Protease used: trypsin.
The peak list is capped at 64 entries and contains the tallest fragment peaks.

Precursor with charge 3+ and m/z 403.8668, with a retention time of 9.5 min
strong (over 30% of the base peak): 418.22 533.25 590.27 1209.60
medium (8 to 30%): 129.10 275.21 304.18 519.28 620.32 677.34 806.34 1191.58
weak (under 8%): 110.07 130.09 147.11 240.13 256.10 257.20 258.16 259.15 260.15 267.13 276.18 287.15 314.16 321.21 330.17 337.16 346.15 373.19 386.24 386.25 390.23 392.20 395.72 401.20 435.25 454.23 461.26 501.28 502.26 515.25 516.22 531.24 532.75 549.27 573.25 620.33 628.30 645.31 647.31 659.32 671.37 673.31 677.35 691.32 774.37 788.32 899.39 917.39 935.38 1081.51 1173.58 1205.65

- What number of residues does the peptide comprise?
  Its length is 10 residues.

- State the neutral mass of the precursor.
  1208.579 Da, from (m/z − 1.00728) × 3.

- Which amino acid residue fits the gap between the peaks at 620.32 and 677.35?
  The peaks are 57.03 apart, matching glycine (G) with residue mass 57.02.

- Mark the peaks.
  129.10 → y1-H2O+
147.11 → y1+
257.20 → y2-H2O+
267.13 → b4++
275.21 → y2+
276.18 → a2+
287.15 → b2-NH3+
304.18 → b2+
330.17 → y6-H2O++
337.16 → b6-H2O++
386.24 → y3-H2O+
390.23 → a3+
401.20 → b3-NH3+
418.22 → b3+
502.26 → y4-NH3+
515.25 → b4-H2O+
516.22 → b4-NH3+
519.28 → y4+
533.25 → b4+
590.27 → b5+
620.32 → y5+
659.32 → y6-H2O+
673.31 → b6-H2O+
677.35 → y6+
691.32 → b6+
774.37 → y7-H2O+
788.32 → b7-H2O+
806.34 → b7+
935.38 → b8+

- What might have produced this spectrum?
  RFNDGTDEKK
Certainty: 0.99

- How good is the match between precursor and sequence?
  theoretical_mz=403.8668; error=0.0 ppm.

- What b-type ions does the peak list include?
  b2, b3, b4, b5, b6, b7 and b8.

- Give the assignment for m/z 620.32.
  m/z 620.32 is identified as y5+, representing the last 5 residues (TDEKK), charge 1+.